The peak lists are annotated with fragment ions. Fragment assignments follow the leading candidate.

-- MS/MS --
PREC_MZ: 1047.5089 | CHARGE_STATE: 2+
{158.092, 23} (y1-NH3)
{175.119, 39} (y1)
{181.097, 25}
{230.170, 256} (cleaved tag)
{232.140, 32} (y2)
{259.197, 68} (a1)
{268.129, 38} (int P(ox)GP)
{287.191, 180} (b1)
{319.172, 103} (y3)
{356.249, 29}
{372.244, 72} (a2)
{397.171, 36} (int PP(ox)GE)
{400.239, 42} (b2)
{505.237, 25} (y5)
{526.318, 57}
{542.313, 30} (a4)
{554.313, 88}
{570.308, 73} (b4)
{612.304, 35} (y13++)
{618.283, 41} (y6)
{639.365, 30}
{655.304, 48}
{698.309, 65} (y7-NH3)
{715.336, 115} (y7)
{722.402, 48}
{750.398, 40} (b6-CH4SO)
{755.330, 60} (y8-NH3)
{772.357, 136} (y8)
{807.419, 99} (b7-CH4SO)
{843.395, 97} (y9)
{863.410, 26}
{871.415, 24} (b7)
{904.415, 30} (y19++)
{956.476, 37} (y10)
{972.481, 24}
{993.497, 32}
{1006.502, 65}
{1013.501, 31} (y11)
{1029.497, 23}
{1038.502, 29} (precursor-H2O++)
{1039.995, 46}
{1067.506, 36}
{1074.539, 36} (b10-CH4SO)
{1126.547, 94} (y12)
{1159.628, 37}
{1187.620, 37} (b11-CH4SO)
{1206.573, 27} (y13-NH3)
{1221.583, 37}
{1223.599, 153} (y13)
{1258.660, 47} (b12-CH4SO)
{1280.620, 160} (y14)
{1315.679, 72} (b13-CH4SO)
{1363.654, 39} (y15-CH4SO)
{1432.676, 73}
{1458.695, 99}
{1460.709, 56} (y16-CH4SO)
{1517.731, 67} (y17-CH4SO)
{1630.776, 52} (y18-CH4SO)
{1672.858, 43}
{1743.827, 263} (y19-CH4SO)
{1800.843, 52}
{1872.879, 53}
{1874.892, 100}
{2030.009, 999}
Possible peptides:
  (tmt)-GP(ox)P(ox)GPM(ox)GPP(ox)GLAGPP(ox)GESGR: tentative
  (tmt)-GP(ox)P(ox)GP(ox)MGPP(ox)GLAGPP(ox)GESGR: speculative
The peaks do not settle the modification site.
Observed mass: 2093.003 Da

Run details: The sample derives from Mus musculus. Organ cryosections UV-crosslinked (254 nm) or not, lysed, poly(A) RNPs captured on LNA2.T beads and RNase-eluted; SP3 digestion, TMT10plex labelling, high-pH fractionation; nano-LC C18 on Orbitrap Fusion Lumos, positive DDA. Sample details: strain: C57BL/6J; genotype: wild type. Proteins were proteolysed with trypsin. Acquired on Orbitrap Fusion Lumos.